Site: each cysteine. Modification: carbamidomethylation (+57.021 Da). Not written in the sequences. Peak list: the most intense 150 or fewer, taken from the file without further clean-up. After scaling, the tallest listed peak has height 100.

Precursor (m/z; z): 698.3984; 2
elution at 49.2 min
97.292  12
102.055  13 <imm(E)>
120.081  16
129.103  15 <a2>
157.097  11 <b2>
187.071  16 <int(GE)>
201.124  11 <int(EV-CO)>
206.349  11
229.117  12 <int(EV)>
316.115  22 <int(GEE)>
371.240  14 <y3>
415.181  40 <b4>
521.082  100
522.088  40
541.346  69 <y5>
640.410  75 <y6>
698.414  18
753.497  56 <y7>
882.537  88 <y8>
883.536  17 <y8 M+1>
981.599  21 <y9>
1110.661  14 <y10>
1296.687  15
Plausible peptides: {"VGEEVEIVGIRPV": "99%"}
Theoretical neutral mass: 1394.7769 Da
Precursor error: +3.8 ppm
Intensity explained: 70%
Bonds covered: 8 of 12
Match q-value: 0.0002
Taxon: Caulobacter vibrioides
Residues whose order the peaks leave open: V1-G2, G9-I10, R11-V13

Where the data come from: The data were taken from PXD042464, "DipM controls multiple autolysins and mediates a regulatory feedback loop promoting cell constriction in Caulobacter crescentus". Biological source: Caulobacter vibrioides. Sample details: strain: NA1000 derivative; material: cells; extract: anti-FLAG co-immunoprecipitation after formaldehyde crosslinking. Peptides were generated by digestion with trypsin. MS2 spectra: HCD, acquired on Q Exactive Plus.